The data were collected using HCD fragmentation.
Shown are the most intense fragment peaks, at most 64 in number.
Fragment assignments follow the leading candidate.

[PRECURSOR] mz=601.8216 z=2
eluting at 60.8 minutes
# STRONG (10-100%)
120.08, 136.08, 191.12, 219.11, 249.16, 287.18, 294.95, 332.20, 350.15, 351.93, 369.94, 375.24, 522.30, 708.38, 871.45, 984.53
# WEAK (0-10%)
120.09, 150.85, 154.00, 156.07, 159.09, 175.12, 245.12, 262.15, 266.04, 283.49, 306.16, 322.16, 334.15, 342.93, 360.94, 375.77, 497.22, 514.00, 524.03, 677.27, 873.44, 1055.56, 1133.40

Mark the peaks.
immonium F 120.08
immonium Y 136.08
immonium W 159.09
y1 175.12
a2 191.12
b2 219.11
y2-NH3 245.12
y2 262.15
int WF-CO 306.16
int YW-CO 322.16
b3 332.20
int WF 334.15
int YW 350.15
y3 375.24
int YWF 497.22
y4 522.30
y5 708.38
y6 871.45
y7 984.53
y8 1055.56

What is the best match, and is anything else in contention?
FAIYWFISR (secure, 99%)

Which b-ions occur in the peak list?
b2 and b3.

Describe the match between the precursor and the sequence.
Error +0.2 ppm vs. calculated m/z 601.8215.

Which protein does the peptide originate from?
Epoxide hydrolase 1 (EPHX1, P07099), residues 13 to 21.